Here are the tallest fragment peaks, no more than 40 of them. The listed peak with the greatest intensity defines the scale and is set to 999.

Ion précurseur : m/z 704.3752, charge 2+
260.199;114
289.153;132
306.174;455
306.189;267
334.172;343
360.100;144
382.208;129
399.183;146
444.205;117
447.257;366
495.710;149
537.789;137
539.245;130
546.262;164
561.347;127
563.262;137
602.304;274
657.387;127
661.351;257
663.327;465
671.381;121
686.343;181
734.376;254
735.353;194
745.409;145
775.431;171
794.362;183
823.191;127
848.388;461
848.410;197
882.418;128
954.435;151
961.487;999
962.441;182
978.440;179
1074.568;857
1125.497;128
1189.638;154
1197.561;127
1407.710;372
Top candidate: (+57.02)-YLILNATQAESK, probability 0.35 / none of these, probability 0.65
Precursor neutral mass: 1406.736 Da
Interpreted peaks: 306.174 a2 | 334.172 b2 | 447.257 b3 | 537.789 y10^2+ | 663.327 y6 | 745.409 b6 | 848.410 y8 | 961.487 y9 | 1074.568 y10

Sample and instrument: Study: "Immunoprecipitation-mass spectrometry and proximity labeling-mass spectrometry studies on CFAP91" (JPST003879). The sample analysed here came from Mus musculus. The study asks which proteins interact with or lie close to the radial spoke 3 protein CFAP91 in mouse testis and sperm. Testis lysates from wild-type mice and from Cfap91 knockout mice rescued with a CFAP91-BioID2-3xFLAG transgene were immunoprecipitated with anti-FLAG. Sperm from the same genotypes were biotin-labelled and streptavidin pull-downs were analysed by LC-MS/MS. Sample conditions: method: nanoLC-MS/MS, timsTOF Pro. The proteins were cleaved with trypsin.